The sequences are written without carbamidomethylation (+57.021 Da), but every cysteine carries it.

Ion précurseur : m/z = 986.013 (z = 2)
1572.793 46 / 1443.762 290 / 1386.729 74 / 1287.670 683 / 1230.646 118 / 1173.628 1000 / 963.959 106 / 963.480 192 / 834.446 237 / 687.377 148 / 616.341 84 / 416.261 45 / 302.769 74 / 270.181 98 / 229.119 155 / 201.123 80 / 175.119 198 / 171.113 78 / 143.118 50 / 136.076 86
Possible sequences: {"GLVEEGVNPLEFAAEQLR": "firm"}
Monoisotopic mass: 1970.0109 Da; Share of listed intensity explained: 90%; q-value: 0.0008; Precursor neutral mass: 1970.011 Da; Order taken from the database: G1-L2, P9-L10, A14-E15, Q16-L17
Assignments: 143.118 [a2], 171.113 [b2], 175.119 [y1], 201.123 [internal VE-CO], 229.119 [internal VE], 270.181 [b3], 416.261 [y3], 616.341 [y5], 687.377 [y6], 834.446 [y7], 963.480 [y8], 1173.628 [y10], 1287.670 [y11], 1386.729 [y12], 1443.762 [y13], 1572.793 [y14]

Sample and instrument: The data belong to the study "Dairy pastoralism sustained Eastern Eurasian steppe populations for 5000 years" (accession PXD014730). Ancient dental calculus from individuals at archaeological sites in the Eastern Eurasian steppe was analysed by shotgun proteomics to detect dietary milk proteins. The aim was to date the onset of ruminant and horse dairying across about 5000 years. Recorded for this sample: organism: Homo sapiens (ancient); material: dental calculus; extract: demineralized, SP3 protein extraction. The enzyme used for digestion was trypsin. The data come from Q Exactive.